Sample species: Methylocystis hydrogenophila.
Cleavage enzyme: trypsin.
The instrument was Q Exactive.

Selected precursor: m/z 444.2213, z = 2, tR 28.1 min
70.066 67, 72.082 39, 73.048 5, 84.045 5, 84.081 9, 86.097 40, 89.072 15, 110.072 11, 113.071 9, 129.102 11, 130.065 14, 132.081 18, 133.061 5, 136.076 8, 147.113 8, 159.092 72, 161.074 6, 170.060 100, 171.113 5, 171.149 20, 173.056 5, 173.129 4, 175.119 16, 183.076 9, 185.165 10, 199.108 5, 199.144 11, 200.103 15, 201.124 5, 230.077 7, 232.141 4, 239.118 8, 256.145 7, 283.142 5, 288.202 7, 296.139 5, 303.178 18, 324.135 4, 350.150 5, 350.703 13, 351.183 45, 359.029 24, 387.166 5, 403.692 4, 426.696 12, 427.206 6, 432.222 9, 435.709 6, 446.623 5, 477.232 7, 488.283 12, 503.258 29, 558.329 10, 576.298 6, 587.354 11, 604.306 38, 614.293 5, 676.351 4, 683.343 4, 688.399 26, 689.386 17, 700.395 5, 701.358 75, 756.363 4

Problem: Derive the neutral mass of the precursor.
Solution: Using (m/z − 1.00728) × 2, the mass is 886.428 Da.

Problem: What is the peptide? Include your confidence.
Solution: WPTAEQR 0.99

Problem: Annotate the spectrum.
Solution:
- immonium P, 70.066
- immonium E-H2O, 84.045
- immonium W, 159.092
- y1+, 175.119
- a2+, 256.145
- y2+, 303.178
- y6++, 351.183
- y3+, 432.222
- precursor-NH3++, 435.709
- y4+, 503.258
- y5+, 604.306
- y6-H2O+, 683.343
- y6+, 701.358

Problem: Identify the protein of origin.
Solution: Serine/threonine protein phosphatase (EHO51_08630, A0A3G8M474, Methylocystis rosea), residues 163 to 169 (not unique: other genes encoding it, 1).

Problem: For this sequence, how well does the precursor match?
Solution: The calculated m/z is 444.2221, so the error is -1.9 ppm.